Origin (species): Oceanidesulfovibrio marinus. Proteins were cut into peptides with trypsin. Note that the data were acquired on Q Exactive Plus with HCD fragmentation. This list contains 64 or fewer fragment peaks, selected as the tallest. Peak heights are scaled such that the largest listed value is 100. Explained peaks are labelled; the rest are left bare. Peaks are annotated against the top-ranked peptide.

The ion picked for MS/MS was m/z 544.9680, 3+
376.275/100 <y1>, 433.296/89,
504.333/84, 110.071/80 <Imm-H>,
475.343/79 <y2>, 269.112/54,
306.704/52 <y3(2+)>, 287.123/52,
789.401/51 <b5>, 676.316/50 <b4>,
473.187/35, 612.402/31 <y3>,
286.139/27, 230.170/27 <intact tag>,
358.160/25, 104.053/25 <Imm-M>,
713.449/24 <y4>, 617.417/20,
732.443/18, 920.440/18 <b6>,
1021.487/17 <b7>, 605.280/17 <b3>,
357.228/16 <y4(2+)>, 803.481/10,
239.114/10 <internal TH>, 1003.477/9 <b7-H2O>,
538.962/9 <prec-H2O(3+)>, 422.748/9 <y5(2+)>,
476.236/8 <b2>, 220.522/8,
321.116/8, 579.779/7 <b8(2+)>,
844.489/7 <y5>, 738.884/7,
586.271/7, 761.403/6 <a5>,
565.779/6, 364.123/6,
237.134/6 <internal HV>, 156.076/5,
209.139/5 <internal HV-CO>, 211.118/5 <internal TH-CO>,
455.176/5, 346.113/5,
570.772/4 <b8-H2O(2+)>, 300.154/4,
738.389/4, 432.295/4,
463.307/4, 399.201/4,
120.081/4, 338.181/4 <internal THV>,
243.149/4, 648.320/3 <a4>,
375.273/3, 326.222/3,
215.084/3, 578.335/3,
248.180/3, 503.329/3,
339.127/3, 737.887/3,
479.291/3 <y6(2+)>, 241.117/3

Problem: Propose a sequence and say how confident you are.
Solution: [+229.1629]-MDEAIMTHVK[+229.1629], confident

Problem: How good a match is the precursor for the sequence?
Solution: Error in ppm: +2.5 (calculated m/z 544.9666).

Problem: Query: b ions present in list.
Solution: b2, b3, b4, b5, b6, b7 and b8.